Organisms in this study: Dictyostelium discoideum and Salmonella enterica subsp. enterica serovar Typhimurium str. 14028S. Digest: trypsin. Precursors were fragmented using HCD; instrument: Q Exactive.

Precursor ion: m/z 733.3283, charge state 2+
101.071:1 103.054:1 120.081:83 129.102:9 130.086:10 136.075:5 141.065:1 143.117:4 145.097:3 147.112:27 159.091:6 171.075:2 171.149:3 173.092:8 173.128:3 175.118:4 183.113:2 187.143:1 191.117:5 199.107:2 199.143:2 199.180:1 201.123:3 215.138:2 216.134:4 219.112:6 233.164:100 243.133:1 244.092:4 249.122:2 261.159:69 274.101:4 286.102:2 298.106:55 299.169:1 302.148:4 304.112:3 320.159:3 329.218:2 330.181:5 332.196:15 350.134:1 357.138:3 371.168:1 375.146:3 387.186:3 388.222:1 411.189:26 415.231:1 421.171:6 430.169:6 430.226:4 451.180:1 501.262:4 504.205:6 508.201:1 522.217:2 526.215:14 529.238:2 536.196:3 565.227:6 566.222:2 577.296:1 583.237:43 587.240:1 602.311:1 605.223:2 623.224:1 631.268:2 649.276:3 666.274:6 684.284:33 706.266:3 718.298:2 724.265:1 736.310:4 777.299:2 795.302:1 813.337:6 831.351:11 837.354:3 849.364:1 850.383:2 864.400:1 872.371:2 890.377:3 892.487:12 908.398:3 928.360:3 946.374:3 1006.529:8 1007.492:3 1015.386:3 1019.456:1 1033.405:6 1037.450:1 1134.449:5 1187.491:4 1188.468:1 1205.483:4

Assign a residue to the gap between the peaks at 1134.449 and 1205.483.
Measured gap 71.034 versus residue mass 71.037: a match to alanine (A).

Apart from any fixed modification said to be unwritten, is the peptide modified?
Yes. To be listed: trioxidation on C12.

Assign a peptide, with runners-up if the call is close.
LFATSDFTGDLC(+47.98)K - 0.90

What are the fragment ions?
120.081 (imm(F)), 129.102 (y1-H2O), 130.086 (y1-NH3), 145.097 (int AT-CO), 147.112 (y1), 173.092 (int AT), 191.117 (int FA-CO), 219.112 (int FA), 233.164 (a2), 249.122 (int FT), 261.159 (b2), 274.101 (int TGD), 286.102 (int TSD-H2O), 298.106 (y2), 302.148 (int FAT-H2O), 304.112 (int TSD), 320.159 (int FAT), 332.196 (b3), 350.134 (int SDF), 375.146 (int ATSD), 387.186 (int TGDL), 411.189 (y3), 415.231 (b4-H2O), 421.171 (int DFTG), 451.180 (int TSDF), 508.201 (y4-H2O), 526.215 (y4), 565.227 (y5-H2O), 583.237 (y5), 666.274 (y6-H2O), 684.284 (y6), 813.337 (y7-H2O), 831.351 (y7), 928.360 (y8-H2O), 946.374 (y8), 1033.405 (y9), 1037.450 (b10-H2O), 1134.449 (y10), 1187.491 (y11-H2O), 1188.468 (y11-NH3), 1205.483 (y11)

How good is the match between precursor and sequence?
The computed m/z is 733.3294; the error is therefore -1.5 ppm.